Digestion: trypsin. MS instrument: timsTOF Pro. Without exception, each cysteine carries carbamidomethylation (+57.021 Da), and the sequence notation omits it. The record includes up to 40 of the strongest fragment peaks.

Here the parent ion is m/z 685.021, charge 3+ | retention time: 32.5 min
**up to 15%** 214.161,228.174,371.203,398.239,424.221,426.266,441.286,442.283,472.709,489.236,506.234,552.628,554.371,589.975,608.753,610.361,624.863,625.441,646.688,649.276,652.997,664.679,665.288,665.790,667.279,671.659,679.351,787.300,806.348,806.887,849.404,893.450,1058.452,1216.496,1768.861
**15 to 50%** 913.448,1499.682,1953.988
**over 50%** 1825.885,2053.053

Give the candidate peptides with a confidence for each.
VKGGVLVALSADHGGADMAER
Posterior probability: 99%

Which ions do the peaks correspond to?
506.234 → y4
806.348 → y8
1058.452 → y10
1216.496 → y12
608.753 → y12(2+)
665.288 → y13(2+)
1499.682 → y15
806.887 → y16(2+)
1768.861 → y18
1825.885 → y19
913.448 → y19(2+)
1953.988 → y20
228.174 → b2
441.286 → b5
554.371 → b6
679.351 → p-NH3(3+)
2053.053 → p
665.790 → y13(2+) M+1

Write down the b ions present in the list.
b2, b5 and b6.

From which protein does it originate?
Alkaline phosphatase (CCNA_02545, A0A0H3CCE1), residues 336 to 356.

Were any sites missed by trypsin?
The chain stayed uncut after K2, which makes 1.

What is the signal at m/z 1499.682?
m/z 1499.682 represents y15, namely the last 15 residues (VALSADHGGADMAER), charge 1+.